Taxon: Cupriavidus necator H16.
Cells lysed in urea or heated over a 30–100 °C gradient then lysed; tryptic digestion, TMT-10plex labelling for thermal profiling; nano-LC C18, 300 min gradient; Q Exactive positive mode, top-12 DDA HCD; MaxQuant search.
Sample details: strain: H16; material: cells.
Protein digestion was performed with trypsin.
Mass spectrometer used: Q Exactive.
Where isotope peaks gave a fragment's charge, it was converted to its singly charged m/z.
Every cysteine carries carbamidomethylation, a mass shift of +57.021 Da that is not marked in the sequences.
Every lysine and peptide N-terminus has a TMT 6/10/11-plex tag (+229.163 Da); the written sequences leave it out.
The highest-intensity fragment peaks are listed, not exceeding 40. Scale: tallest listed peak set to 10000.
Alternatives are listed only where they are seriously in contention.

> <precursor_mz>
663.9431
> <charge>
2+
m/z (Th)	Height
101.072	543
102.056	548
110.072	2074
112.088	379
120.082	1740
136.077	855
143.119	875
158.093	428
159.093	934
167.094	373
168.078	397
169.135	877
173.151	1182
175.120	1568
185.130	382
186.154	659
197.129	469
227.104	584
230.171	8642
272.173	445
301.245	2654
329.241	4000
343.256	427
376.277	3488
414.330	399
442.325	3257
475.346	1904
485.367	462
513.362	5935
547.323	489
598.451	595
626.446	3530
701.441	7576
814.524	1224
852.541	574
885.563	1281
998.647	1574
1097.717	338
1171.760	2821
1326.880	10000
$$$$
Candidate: VLALPEVK (prob. 0.99)
Molecular formula: C57[13C]8H113N11[15N]2O15
Bonds covered: 6 of 7
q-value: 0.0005
Taxon: Cupriavidus necator
Observed mass: 1325.872 Da
Peak labels:
376.277  y1
475.346  y2
701.441  y4
814.524  y5
885.563  y6
998.647  y7
329.241  b1
442.325  b2
513.362  b3
626.446  b4
852.541  b6
301.245  a1
414.330  a2
485.367  a3
598.451  a4
1326.880  p
185.130  internal-LA
227.104  internal-PE
102.056  immonium E
230.171  whole tag